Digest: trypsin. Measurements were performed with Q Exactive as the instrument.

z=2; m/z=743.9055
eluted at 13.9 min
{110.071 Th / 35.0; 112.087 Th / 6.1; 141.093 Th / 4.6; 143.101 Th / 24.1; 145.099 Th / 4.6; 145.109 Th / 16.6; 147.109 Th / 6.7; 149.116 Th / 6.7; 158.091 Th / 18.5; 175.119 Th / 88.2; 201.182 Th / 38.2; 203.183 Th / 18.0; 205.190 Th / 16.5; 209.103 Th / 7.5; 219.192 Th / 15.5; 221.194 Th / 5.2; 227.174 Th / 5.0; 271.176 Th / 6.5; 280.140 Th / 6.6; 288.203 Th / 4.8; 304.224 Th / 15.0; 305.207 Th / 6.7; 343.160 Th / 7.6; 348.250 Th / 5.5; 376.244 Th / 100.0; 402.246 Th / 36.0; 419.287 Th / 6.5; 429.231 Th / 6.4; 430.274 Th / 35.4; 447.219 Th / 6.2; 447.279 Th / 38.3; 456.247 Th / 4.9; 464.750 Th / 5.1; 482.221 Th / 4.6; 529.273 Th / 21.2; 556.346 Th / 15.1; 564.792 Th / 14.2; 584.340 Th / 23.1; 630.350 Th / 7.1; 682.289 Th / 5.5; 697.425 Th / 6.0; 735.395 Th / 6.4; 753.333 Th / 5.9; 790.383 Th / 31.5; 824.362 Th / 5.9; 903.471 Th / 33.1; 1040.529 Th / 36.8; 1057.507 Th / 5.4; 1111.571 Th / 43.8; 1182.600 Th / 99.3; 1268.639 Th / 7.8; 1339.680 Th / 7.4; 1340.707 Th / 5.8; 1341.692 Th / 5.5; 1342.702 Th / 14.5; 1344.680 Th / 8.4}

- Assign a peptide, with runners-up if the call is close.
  {"(+304.21)-AAHLC(+57.02)AEAALR": "very high, 99%"}

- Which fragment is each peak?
  376.24 is b1+; 175.12 is y1+; 1111.57 is y10+; 447.28 is b2+; 1040.53 is y9+; 430.27 is y4+; 110.07 is immonium H; 903.47 is y8+; 790.38 is y7+; 584.34 is b3+; 529.27 is b7++; 158.09 is y1-NH3+; 556.35 is a3+; 564.79 is b8++; 343.16 is internal AEAA; 209.10 is internal AH; 630.35 is y6+; 419.29 is a2+; 271.18 is y2-NH3+; 429.23 is b5++; 735.40 is parent-NH3++; 112.09 is immonium R-NH3; 697.43 is b4+; 348.25 is a1+; 464.75 is b6++; 288.20 is y2+